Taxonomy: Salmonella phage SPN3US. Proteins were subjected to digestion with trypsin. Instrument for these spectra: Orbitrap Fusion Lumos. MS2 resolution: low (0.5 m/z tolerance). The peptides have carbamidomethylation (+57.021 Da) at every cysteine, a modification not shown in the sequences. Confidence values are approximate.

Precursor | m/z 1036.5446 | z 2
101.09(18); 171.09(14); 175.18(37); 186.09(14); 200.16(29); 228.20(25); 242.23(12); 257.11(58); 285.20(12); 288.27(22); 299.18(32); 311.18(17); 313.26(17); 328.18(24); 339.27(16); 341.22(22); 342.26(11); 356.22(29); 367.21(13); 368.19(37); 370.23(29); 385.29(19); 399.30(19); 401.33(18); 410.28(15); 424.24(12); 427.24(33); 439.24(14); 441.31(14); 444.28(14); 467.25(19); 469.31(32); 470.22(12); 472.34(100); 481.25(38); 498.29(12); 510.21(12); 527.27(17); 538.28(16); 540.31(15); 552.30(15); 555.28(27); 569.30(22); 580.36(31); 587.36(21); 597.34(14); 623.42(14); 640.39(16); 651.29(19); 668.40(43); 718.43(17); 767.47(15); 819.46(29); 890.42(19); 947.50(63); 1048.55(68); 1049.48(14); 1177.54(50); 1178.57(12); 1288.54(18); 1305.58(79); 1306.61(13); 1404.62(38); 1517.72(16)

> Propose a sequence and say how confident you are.
VAQGAQLVQETGATMDAILR
Chance of being right: 0.99

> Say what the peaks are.
171.09 → b2
175.18 → y1
288.27 → y2
299.18 → b3
328.18 → a4
339.27 → b4-NH3
356.22 → b4
399.30 → a5
401.33 → y3
410.28 → b5-NH3
427.24 → b5
472.34 → y4
527.27 → a6
538.28 → b6-NH3
555.28 → b6
569.30 → y5-H2O
580.36 → y11-H2O++
587.36 → y5
640.39 → a7
651.29 → b7-NH3
668.40 → b7
718.43 → y6
767.47 → b8
819.46 → y7
890.42 → y8
947.50 → y9
1048.55 → y10
1049.48 → y10 isotope
1177.54 → y11
1178.57 → y11 isotope
1305.58 → y12
1306.61 → y12 isotope
1404.62 → y13
1517.72 → y14

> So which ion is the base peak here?
m/z 472.34 is identified as y4, representing the last 4 residues (AILR), charge 1+.

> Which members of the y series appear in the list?
y1, y2, y3, y4, y5, y6, y7, y8, y9, y10, y11, y12, y13 and y14.

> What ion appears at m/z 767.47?
It is b8 at m/z 767.47: the first 8 residues (VAQGAQLV), charge 1+.